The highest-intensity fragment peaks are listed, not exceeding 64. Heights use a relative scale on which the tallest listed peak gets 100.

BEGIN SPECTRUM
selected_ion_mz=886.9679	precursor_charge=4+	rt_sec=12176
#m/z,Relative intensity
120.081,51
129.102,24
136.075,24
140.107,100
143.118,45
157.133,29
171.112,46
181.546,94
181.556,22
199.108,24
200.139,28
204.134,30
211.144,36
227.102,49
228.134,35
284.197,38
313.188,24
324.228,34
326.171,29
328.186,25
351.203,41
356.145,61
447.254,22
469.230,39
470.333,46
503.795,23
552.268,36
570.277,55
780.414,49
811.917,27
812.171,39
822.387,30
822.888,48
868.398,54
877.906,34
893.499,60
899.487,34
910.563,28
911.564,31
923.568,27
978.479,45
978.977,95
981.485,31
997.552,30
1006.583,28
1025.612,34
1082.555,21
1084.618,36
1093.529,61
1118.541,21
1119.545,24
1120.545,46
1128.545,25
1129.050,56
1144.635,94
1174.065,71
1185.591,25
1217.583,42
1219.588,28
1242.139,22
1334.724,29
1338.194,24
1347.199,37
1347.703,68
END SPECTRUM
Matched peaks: Imm-F at 120.081; y1-H2O at 129.102; Imm-Y at 136.075; a2 at 143.118; b2 at 171.112; y2 at 204.134; b3 at 284.197; internal-LLP at 324.228; y3 at 351.203; internal-PEE at 356.145; internal-LPEE at 469.230; internal-PEELT at 570.277; y15²⁺ at 822.387; y15²⁺ isotope at 822.888; y9 at 868.398; y16-NH3²⁺ at 877.906; y17²⁺ at 978.479; y17²⁺ isotope at 978.977; y10 at 981.485; y11 at 1118.541; y20-H2O²⁺ at 1119.545; y20²⁺ at 1128.545; y20²⁺ isotope at 1129.050; y12 at 1219.588; y24-NH3²⁺ at 1338.194
Possible sequences:
* GLLPEELTPLILATQK[Propionyl]QFNYTHIC[Carbamidomethyl]AGASAFGK (prob. 0.40)
* anything else (prob. 0.60)

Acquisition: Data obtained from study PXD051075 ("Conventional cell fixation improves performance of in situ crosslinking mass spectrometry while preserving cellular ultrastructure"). The study covers Escherichia coli and Homo sapiens. Sample details: strain: A549; material: cells; treatment: 4% formaldehyde fixation; dose: 1 mM labeling reagent; time: 30 min labeling; medium: Ham's F-12K with 10% FBS. Digest: trypsin. Spectra were recorded on Orbitrap Eclipse using HCD fragmentation.